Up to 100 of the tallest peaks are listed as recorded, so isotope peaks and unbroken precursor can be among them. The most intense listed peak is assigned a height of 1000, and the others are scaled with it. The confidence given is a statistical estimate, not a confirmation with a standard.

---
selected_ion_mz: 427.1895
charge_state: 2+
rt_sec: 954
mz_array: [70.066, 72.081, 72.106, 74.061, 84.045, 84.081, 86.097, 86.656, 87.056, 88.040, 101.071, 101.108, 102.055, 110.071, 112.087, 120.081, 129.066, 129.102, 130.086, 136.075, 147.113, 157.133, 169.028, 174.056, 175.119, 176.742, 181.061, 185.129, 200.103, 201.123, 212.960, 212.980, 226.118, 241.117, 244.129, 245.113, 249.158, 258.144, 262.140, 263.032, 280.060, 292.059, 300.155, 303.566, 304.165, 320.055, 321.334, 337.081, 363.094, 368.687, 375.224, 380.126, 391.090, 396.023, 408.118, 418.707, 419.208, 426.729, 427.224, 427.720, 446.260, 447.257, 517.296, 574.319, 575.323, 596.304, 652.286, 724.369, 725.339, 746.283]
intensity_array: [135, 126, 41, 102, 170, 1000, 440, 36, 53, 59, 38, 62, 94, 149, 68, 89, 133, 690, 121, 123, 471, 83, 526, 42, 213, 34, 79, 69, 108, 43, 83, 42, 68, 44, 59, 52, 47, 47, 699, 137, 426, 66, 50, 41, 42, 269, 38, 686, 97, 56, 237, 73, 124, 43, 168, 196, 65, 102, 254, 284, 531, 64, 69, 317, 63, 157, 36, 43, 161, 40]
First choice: C(triox)QGAALDK
How sure: 85%
Mods: trioxidation on C1; Formula: C32H56N10O15S; Mass error: -0.3 ppm; Explained intensity: 65%; Bonds covered: 6 of 7; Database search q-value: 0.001; Protein match: Malate dehydrogenase, cytoplasmic (MDH1, Q3T145); Neutral mass: 852.364 Da; Order not shown by the fragments: C1-Q2
Fragment ions: 84.05 = Q-NH3 immonium, 84.08 = K-NH3 immonium, 86.10 = L/I immonium, 88.04 = D immonium, 101.07 = Q immonium, 101.11 = K immonium, 129.07 = int GA, 129.10 = y1-H2O, 130.09 = y1-NH3, 147.11 = y1, 157.13 = int AL-CO, 185.13 = int AL, 200.10 = int GAA, 244.13 = y2-H2O, 245.11 = y2-NH3, 262.14 = y2, 263.03 = b2-NH3, 280.06 = b2, 300.16 = int ALD, 320.06 = b3-NH3, 337.08 = b3, 375.22 = y3, 380.13 = a4, 391.09 = b4-NH3, 408.12 = b4, 446.26 = y4, 517.30 = y5, 574.32 = y6, 575.32 = y6 iso1

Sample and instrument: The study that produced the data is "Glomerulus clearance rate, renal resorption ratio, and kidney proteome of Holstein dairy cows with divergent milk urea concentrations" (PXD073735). The sample under study is from Bos taurus. Conditions of this sample: strain: German Holstein; material: kidney cortex and medulla; medium: total mixed ration, 15% crude protein. Proteins were cut into peptides with trypsin. Which instrument? Q Exactive HF.